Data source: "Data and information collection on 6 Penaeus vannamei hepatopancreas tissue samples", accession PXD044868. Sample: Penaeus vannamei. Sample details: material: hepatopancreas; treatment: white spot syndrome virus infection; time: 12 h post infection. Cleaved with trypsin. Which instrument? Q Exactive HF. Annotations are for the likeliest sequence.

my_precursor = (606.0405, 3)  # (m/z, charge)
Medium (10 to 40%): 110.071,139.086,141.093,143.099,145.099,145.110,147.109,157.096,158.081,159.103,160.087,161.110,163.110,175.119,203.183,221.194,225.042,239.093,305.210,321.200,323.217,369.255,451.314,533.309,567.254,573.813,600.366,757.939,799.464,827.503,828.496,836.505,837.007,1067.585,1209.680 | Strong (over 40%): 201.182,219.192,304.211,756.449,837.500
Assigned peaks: 175.119: y1, 304.211: y2^2+, 369.255: b1^2+, 1209.680: b5, 600.366: p-17^3+
Suggested sequence: (+304.21)-K(+304.21)VEEDK(+304.21)R [0.90]
Elemental formula: C58[13C]21H138N21[15N]3O23
Theoretical neutral mass: 1815.0982 Da
From protein: Fibrinogen-related protein isoform 1 (A0A0N9QI72)
Position in protein: 182-188
Taxon: Penaeus vannamei
Residues whose order the peaks leave open: V2-D5